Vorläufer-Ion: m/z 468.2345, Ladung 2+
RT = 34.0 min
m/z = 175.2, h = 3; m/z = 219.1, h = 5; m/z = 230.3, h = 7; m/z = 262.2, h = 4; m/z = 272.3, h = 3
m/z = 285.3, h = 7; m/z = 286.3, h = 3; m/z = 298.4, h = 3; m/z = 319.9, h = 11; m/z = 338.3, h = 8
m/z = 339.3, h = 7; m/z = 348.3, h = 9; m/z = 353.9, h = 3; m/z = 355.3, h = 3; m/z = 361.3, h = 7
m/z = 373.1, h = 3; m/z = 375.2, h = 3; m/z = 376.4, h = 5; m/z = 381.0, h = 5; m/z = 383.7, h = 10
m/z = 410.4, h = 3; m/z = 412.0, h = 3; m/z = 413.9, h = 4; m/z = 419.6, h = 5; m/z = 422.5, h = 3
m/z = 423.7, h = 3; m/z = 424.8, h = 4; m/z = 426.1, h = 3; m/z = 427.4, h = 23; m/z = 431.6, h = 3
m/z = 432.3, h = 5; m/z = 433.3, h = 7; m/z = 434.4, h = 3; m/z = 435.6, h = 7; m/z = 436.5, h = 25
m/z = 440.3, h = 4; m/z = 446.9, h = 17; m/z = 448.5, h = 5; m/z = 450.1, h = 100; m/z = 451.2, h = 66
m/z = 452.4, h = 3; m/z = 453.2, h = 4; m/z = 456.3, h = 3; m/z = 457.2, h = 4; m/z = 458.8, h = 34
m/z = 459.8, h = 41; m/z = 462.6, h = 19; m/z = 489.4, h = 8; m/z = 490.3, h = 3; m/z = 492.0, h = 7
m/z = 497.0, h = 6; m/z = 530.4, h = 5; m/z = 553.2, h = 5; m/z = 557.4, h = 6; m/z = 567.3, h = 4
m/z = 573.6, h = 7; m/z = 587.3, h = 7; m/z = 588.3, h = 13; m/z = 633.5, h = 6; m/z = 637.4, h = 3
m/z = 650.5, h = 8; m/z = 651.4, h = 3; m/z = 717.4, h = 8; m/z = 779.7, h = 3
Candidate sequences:
1. M(+15.99)AEVQVSR	99%
Mods: oxidation on M1 | Monoisotopic mass: 934.4542 Da | Matched intensity: 15% | Bond coverage: 6 of 7 | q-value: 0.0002 | Protein match: Teneurin-3 (Tenm3, Q9WTS6) | Neutral mass: 934.454 Da | Order not fixed by the main ion series: M1-A2
Peak assignments: 175.2 is y1+, 219.1 is b2+, 262.2 is y2+, 348.3 is b3+, 361.3 is y3+, 458.8 is precursor-H2O++, 489.4 is y4+, 490.3 is y4+ M+1, 588.3 is y5+, 717.4 is y6+

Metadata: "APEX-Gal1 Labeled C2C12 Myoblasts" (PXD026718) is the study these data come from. The origin of the sample is Mus musculus. Recorded for this sample: strain: C2C12; material: myoblast cells; treatment: APEX-galectin-1 proximity labeling; extract: streptavidin enrichment of biotinylated proteins. The protease here was trypsin. These are CID spectra acquired on Orbitrap Fusion. Low-resolution MS/MS; allow 0.5 m/z on fragment masses.